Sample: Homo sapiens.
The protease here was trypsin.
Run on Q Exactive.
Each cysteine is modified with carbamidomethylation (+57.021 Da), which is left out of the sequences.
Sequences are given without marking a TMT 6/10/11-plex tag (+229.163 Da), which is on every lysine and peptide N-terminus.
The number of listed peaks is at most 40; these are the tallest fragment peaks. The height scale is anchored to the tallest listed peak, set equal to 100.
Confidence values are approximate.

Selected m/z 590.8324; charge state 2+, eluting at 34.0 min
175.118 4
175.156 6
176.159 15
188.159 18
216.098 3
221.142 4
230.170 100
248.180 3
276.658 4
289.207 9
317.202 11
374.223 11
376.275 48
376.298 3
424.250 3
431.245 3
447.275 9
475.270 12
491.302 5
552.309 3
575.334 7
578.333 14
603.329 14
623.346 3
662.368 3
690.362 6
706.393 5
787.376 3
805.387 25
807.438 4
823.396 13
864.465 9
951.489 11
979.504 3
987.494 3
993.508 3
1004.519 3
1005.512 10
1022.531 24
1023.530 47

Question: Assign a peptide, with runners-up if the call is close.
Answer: SGTQSDK (99%)

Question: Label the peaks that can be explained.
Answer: tag ion at 230.17 | a1 at 289.21 | b1 at 317.20 | b2 at 374.22 | y1 at 376.28 | a3 at 447.28 | b3 at 475.27 | y2 at 491.30 | a4 at 575.33 | y3 at 578.33 | b4 at 603.33 | a5 at 662.37 | b5 at 690.36 | y4 at 706.39 | b6-18 at 787.38 | b6 at 805.39 | y5 at 807.44 | y6 at 864.47

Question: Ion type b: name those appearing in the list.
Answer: b1, b2, b3, b4, b5 and b6.

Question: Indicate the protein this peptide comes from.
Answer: Vigilin (HDLBP, Q00341), residues 840 to 846.

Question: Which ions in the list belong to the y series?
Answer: y1, y2, y3, y4, y5 and y6.

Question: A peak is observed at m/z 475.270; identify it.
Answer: At m/z 475.270: b3, corresponding to the first 3 residues (SGT), charge 1+.